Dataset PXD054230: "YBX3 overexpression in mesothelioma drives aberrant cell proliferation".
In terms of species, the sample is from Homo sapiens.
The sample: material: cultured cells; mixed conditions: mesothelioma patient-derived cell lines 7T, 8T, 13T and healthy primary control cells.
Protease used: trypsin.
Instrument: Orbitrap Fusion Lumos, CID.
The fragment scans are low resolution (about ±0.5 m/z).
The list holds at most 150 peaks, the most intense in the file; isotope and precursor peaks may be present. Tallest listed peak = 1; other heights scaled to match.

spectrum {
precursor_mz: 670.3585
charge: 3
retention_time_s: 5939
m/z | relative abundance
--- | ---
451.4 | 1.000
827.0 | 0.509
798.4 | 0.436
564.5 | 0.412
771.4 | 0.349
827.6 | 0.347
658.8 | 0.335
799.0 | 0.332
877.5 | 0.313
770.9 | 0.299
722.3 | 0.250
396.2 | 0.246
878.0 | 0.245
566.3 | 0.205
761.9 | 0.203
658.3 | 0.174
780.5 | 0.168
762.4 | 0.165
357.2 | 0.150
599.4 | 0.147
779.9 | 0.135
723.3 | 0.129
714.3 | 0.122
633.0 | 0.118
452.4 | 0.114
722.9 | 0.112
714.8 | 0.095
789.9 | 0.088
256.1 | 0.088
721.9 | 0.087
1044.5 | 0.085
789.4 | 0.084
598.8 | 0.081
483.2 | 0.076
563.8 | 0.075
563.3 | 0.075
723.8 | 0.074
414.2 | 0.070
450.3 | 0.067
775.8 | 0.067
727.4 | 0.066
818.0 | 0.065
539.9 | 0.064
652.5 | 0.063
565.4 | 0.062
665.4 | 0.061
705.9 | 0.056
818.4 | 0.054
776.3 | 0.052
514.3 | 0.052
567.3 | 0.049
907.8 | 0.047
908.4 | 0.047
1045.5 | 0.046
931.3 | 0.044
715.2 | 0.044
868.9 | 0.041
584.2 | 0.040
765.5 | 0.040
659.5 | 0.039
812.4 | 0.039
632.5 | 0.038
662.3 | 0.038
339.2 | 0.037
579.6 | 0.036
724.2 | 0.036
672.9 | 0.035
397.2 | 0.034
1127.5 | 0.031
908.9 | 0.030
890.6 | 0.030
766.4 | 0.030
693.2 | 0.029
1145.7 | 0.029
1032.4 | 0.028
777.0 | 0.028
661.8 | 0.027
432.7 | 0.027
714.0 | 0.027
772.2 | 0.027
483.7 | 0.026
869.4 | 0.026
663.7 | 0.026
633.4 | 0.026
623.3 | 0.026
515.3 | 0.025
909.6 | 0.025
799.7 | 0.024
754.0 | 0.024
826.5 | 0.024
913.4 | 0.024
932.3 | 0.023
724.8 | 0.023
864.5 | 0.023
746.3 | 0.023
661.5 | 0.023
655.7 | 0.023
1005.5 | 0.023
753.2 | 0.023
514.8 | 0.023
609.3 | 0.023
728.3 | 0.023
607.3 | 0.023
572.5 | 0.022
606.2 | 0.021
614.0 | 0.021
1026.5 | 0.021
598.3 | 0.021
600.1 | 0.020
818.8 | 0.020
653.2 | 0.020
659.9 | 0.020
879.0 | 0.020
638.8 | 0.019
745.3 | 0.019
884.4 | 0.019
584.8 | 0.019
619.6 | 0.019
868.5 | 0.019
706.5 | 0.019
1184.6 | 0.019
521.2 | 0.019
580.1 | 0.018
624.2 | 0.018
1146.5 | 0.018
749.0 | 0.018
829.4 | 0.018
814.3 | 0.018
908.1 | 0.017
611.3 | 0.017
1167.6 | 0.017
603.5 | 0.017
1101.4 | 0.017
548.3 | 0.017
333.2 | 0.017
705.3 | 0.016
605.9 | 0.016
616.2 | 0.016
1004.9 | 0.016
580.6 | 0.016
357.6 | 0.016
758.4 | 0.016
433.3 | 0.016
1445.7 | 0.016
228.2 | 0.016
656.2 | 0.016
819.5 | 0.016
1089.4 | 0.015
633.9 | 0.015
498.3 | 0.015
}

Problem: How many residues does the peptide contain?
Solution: The peptide has 16 residues.

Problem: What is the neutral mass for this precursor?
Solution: 2008.054 Da [(m/z − 1.00728) × 3].

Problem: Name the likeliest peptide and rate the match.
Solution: (+42.01)-AAATGPSFWLGNETLK(+304.21)
How sure: high, 99%

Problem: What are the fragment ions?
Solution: b3 = 256.1, b4-H2O = 339.2, b4 = 357.2, b5-H2O = 396.2, b5-H2O 13C = 397.2, b5 = 414.2, y1 = 451.4, y1 13C = 452.4, y2 = 564.5, y2 13C = 565.4, b7 = 598.3, b12-H2O(2+) = 599.4, y8(2+) = 633.0, y3 = 665.4, b14-H2O(2+) = 714.3, b15-H2O(2+) = 770.9, b15(2+) = 779.9, y11-H2O(2+) = 789.4, y11(2+) = 798.4, y12(2+) = 827.0, y13(2+) = 877.5, y5-H2O = 890.6, y5 = 908.4, b9 = 931.3, b9 13C = 932.3, b10 = 1044.5, b10 13C = 1045.5